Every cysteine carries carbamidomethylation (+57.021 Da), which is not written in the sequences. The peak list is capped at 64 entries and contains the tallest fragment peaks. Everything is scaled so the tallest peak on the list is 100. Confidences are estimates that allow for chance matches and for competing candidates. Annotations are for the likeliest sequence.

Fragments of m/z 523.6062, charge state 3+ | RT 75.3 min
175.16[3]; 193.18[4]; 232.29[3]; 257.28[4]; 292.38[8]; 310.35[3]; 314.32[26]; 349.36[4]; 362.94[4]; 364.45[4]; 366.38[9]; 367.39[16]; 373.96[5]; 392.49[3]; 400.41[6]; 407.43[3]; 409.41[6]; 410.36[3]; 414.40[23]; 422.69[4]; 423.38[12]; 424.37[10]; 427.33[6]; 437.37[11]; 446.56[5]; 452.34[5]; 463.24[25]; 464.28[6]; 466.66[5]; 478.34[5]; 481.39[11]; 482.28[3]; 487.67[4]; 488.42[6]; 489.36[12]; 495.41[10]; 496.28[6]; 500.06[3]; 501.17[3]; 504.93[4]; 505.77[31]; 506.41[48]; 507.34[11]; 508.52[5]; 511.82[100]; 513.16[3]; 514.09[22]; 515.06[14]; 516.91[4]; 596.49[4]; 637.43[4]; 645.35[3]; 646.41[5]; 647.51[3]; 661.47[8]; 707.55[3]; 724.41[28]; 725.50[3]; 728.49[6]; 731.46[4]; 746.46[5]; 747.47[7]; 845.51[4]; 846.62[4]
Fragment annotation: 724.41 -> y6, 463.24 -> y8^2+, 414.40 -> b8-H2O^2+, 423.38 -> b8^2+, 489.36 -> a5, 746.46 -> b7, 637.43 -> y5, 845.51 -> b8, 645.35 -> b6, 725.50 -> y6 isotope
Best candidate: FGIQAQTVSTNFQK - 90%
Formula: C70H109N19O22; Mass error: -1.7 ppm; Share of listed intensity explained: 19%; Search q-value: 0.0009

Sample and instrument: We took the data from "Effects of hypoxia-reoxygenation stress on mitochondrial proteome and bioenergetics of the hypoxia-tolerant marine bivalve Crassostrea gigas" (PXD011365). Sample origin: Magallana gigas. Recorded for this sample: material: gill mitochondria; extract: phosphoprotein-enriched mitochondrial proteins. The protein sample was treated with trypsin for digestion. Fragment ions were generated by CID. Low-resolution MS/MS; allow 0.5 m/z on fragment masses.